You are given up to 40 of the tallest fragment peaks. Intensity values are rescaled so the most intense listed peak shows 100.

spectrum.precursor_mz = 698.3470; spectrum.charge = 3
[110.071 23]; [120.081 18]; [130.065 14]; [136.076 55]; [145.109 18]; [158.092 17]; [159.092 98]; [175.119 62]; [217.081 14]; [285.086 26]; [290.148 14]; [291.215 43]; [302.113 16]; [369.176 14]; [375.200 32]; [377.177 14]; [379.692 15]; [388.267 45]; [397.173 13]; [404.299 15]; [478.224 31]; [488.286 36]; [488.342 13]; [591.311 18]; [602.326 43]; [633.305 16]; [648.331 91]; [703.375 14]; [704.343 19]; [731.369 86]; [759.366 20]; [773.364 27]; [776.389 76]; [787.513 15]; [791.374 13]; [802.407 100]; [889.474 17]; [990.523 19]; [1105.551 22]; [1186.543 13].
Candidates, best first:
1) [iTRAQ4plex]-TELNEAWDTLQGLTSDR 99%
PTMs: an iTRAQ 4-plex tag on the N-terminus | Formula: C86[13C]3H141N24[15N]O33 | Calculated mass: 2092.0195 Da | Bonds covered: 15 of 16 | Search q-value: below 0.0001 | Source protein: Spectrin alpha chain, erythrocytic 1 (Spta1, P08032) | Residues: 1263-1279 | Neutral mass: 2092.019 Da | Residues whose order the peaks leave open: T1-E2
Ion assignments:
175.119: y1
290.148: y2
377.177: y3
478.224: y4
591.311: y5
648.331: y6
776.389: y7
889.474: y8
990.523: y9
1105.551: y10
375.200: b2
488.286: b3
602.326: b4
731.369: b5
802.407: b6
158.092: y1-NH3
759.366: y7-NH3
379.692: y7-H2O^2
1186.543: b9-H2O
703.375: a5
217.081: int(DT)
302.113: int(WD)
159.092: imm W
145.109: tag ion

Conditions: The sample was obtained from Mus musculus. Sample conditions: material: sperm; itraq mix: Cmtm4 knockout and wild type. Digestion: trypsin. Instrument | Q Exactive.